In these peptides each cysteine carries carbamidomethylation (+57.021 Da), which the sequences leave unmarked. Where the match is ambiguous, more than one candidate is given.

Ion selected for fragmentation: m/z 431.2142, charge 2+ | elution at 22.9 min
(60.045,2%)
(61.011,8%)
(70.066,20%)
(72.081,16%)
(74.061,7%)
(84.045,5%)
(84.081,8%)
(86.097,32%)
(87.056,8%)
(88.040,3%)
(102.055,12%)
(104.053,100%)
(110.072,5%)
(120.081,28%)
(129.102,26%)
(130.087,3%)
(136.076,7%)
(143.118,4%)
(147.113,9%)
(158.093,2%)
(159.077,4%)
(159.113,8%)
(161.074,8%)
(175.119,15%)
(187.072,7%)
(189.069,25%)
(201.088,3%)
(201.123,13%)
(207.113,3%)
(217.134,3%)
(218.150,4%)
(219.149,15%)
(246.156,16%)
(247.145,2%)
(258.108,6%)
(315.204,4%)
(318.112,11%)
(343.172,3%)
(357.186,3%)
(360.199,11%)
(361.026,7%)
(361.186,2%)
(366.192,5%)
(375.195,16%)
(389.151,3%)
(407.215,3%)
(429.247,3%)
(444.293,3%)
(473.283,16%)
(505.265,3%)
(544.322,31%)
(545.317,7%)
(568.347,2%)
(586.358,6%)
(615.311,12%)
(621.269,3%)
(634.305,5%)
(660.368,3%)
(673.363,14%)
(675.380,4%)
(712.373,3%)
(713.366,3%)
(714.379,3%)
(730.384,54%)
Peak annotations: 175.119 (y1); 246.156 (y2); 360.199 (y3); 473.283 (y4); 544.322 (y5); 673.363 (y6); 730.384 (y7); 189.069 (b2); 318.112 (b3); 389.151 (b4); 158.093 (y1-NH3); 343.172 (y3-NH3); 712.373 (y7-H2O); 357.186 (y7-NH3^2); 161.074 (a2); 159.077 (int(GE-CO)); 187.072 (int(GE)); 201.088 (int(EA)); 258.108 (int(GEA)); 84.045 (imm. E-H2O); 86.097 (imm. L/I); 87.056 (imm. N); 102.055 (imm. E); 104.053 (imm. M)
Assignment: MGEALNAR 0.99
PTMs: none
Theoretical neutral mass: 860.4174 Da
Precursor mass error: -4.2 ppm
Intensity explained: 58%
Cleavages seen: 7 of 7
Order not fixed by the main ion series: none

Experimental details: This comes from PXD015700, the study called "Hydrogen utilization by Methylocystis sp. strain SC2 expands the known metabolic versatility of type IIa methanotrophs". Species sampled: Methylocystis hydrogenophila. Experimental condition: strain: SC2; material: cells. Protease used: trypsin. Acquired on Q Exactive.